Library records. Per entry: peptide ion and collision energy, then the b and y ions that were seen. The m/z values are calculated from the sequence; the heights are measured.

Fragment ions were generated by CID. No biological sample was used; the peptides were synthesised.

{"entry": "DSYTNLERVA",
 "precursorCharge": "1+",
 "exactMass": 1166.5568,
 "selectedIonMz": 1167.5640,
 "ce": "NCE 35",
 "peaks": [[345.224,20,"y3+"],[587.351,10,"y5+"],[694.304,20,"b6+"],[701.394,10,"y6+"],[802.442,10,"y7+"],[965.505,30,"y8+"],[979.448,180,"b8+"],[1052.537,999,"y9+"],[1078.516,80,"b9+"]]}

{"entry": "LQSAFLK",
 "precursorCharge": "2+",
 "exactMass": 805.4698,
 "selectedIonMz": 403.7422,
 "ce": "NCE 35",
 "peaks": [[147.113,40,"y1+"],[242.150,330,"b2+"],[260.197,30,"y2+"],[329.182,20,"b3+"],[347.200,50,"y6++"],[407.265,10,"y3+"],[478.302,40,"y4+"],[547.287,40,"b5+"],[565.334,999,"y5+"],[660.372,30,"b6+"],[693.393,100,"y6+"]]}

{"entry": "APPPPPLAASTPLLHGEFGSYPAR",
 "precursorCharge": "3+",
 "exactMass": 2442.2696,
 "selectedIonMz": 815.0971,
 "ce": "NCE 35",
 "peaks": [[759.427,999,"b16++"],[797.394,10,"y7+"],[983.458,10,"y9+"],[1041.044,40,"y20++"],[1089.571,120,"y21++"],[1138.097,539,"y22++"]]}

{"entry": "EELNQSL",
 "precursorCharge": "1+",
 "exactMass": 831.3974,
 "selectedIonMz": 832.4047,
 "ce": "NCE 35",
 "peaks": [[259.092,28,"b2+"],[347.193,113,"y3+"],[372.177,84,"b3+"],[461.235,281,"y4+"],[486.219,155,"b4+"],[574.320,380,"y5+"],[614.278,999,"b5+"],[701.310,760,"b6+"],[703.362,42,"y6+"]]}

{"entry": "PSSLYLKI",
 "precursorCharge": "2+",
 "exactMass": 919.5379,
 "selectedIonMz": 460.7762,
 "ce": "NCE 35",
 "peaks": [[132.102,30,"y1+"],[185.092,310,"b2+"],[260.197,420,"y2+"],[268.676,20,"y4++"],[272.124,80,"b3+"],[373.281,220,"y3+"],[385.208,150,"b4+"],[395.229,210,"b7++"],[412.250,20,"y7++"],[536.344,450,"y4+"],[548.271,330,"b5+"],[649.428,170,"y5+"],[661.356,999,"b6+"],[736.460,929,"y6+"],[789.451,410,"b7+"],[823.492,569,"y7+"]]}

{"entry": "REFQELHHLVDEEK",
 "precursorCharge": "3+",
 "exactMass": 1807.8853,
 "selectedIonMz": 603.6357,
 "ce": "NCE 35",
 "peaks": [[217.113,10,"b3++"],[260.616,10,"y4++"],[276.155,200,"y2+"],[310.150,20,"y5++"],[345.664,20,"b5++"],[405.198,100,"y3+"],[433.219,20,"b3+"],[435.222,250,"y7++"],[470.735,190,"b7++"],[503.751,160,"y8++"],[520.225,90,"y4+"],[539.265,490,"b8++"],[560.293,360,"y9++"],[561.278,110,"b4+"],[595.807,579,"b9++"],[619.293,170,"y5+"],[624.815,20,"y10++"],[645.341,210,"b10++"],[690.321,340,"b5+"],[702.855,739,"b11++"],[732.377,300,"y6+"],[762.378,20,"y12++"],[767.376,999,"b12++"],[803.405,230,"b6+"],[826.899,20,"y13++"],[831.897,420,"b13++"],[869.436,270,"y7+"],[940.464,310,"b7+"],[1006.495,50,"y8+"],[1077.522,30,"b8+"]]}

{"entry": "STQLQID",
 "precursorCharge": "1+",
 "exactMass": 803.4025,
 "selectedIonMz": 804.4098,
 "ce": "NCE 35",
 "peaks": [[317.146,30,"b3+"],[375.187,50,"y3+"],[430.230,150,"b4+"],[488.271,40,"y4+"],[558.288,330,"b5+"],[616.330,50,"y5+"],[671.372,999,"b6+"]]}

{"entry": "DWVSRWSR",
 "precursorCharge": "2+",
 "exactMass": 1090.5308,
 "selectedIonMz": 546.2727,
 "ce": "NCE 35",
 "peaks": [[175.119,20,"y1+"],[302.114,50,"b2+"],[395.720,10,"y6++"],[448.230,30,"y3+"],[488.214,20,"b4+"],[488.759,999,"y7++"],[644.315,10,"b5+"],[917.426,30,"b7+"]]}

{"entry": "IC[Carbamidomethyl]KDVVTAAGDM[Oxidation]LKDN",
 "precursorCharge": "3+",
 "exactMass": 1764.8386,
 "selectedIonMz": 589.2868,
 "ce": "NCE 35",
 "peaks": [[245.137,10,"y4++"],[248.088,80,"y2+"],[274.122,20,"b2+"],[318.655,20,"y5++"],[358.194,70,"b6++"],[376.183,150,"y3+"],[402.217,20,"b3+"],[404.679,110,"y7++"],[408.718,40,"b7++"],[440.197,130,"y8++"],[444.236,150,"b8++"],[475.716,90,"y9++"],[479.755,460,"b9++"],[489.267,110,"y4+"],[508.266,90,"b10++"],[517.244,90,"b4+"],[526.240,140,"y10++"],[565.779,80,"b11++"],[575.774,40,"y11++"],[616.312,40,"b5+"],[625.308,10,"y12++"],[636.302,70,"y5+"],[639.297,100,"b12++"],[682.822,10,"y13++"],[695.839,330,"b13++"],[715.381,130,"b6+"],[746.869,80,"y14++"],[751.329,180,"y6+"],[759.886,849,"b14++"],[808.351,569,"y7+"],[816.428,120,"b7+"],[817.400,999,"b15++"],[826.885,40,"y15++"],[879.388,140,"y8+"],[887.466,110,"b8+"],[950.425,30,"y9+"],[958.503,70,"b9+"],[1015.524,20,"b10+"],[1051.472,20,"y10+"]]}

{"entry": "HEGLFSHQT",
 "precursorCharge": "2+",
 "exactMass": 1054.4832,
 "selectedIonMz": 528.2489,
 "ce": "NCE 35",
 "peaks": [[236.611,20,"y4++"],[248.124,60,"y2+"],[267.109,160,"b2+"],[324.130,20,"b3+"],[385.183,30,"y3+"],[395.198,20,"y7++"],[404.690,90,"b7++"],[437.214,70,"b4+"],[459.719,50,"y8++"],[468.720,999,"b8++"],[472.215,50,"y4+"],[584.283,60,"b5+"],[619.283,70,"y5+"],[671.315,50,"b6+"],[732.367,20,"y6+"],[789.389,240,"y7+"],[808.374,190,"b7+"],[918.432,70,"y8+"]]}

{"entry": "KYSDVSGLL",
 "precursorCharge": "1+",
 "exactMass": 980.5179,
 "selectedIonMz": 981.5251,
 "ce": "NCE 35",
 "peaks": [[379.198,20,"b3+"],[389.239,20,"y4+"],[488.308,10,"y5+"],[494.225,130,"b4+"],[593.293,150,"b5+"],[603.335,10,"y6+"],[680.325,110,"b6+"],[690.367,10,"y7+"],[737.346,100,"b7+"],[850.430,999,"b8+"],[853.430,30,"y8+"]]}

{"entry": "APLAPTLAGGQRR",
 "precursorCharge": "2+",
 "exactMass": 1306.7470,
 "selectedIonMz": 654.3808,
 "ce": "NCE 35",
 "peaks": [[282.181,460,"b3+"],[353.218,412,"b4+"],[379.225,48,"y7++"],[478.275,824,"y9++"],[513.794,999,"y10++"],[516.300,32,"y4+"],[551.319,32,"b6+"],[567.325,48,"b12++"],[570.336,587,"y11++"],[573.322,127,"y5+"],[618.862,349,"y12++"],[644.359,95,"y6+"],[664.403,48,"b7+"],[735.440,63,"b8+"],[757.443,63,"y7+"],[858.490,48,"y8+"],[955.543,634,"y9+"],[1026.580,174,"y10+"],[1133.643,507,"b12+"],[1139.664,48,"y11+"]]}

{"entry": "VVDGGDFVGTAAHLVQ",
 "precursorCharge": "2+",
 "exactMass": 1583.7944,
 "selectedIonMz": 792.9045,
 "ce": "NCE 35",
 "peaks": [[246.145,20,"y2+"],[314.171,40,"b3+"],[359.229,50,"y3+"],[398.719,20,"y8++"],[428.214,30,"b5+"],[448.253,30,"y9++"],[496.288,140,"y4+"],[521.788,20,"y10++"],[543.241,180,"b6+"],[567.325,180,"y5+"],[579.301,40,"y11++"],[607.812,50,"y12++"],[613.794,40,"b13++"],[636.323,60,"y13++"],[638.362,280,"y6+"],[670.336,999,"b14++"],[690.309,370,"b7+"],[693.836,539,"y14++"],[719.870,809,"b15++"],[739.410,280,"y7+"],[743.370,270,"y15++"],[796.431,50,"y8+"],[846.399,80,"b9+"],[895.500,400,"y9+"],[947.447,110,"b10+"],[1018.484,100,"b11+"],[1042.568,250,"y10+"],[1089.521,90,"b12+"],[1157.595,60,"y11+"],[1214.616,70,"y12+"],[1226.580,90,"b13+"],[1271.638,100,"y13+"],[1339.664,250,"b14+"],[1386.665,270,"y14+"],[1438.733,819,"b15+"]]}

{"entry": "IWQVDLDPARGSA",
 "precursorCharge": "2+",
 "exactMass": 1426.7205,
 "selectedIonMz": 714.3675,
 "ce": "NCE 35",
 "peaks": [[234.108,10,"y3+"],[300.171,220,"b2+"],[390.210,190,"y4+"],[428.229,330,"b3+"],[461.247,20,"y5+"],[500.757,10,"y10++"],[527.298,220,"b4+"],[558.299,999,"y6+"],[564.786,120,"y11++"],[597.817,180,"b10++"],[626.328,140,"b11++"],[642.325,240,"b5+"],[657.826,110,"y12++"],[669.844,589,"b12++"],[673.326,579,"y7+"],[755.409,290,"b6+"],[786.410,280,"y8+"],[870.436,509,"b7+"],[901.437,669,"y9+"],[967.488,10,"b8+"],[1000.506,529,"y10+"],[1038.526,440,"b9+"],[1128.564,460,"y11+"],[1194.627,100,"b10+"],[1251.648,20,"b11+"]]}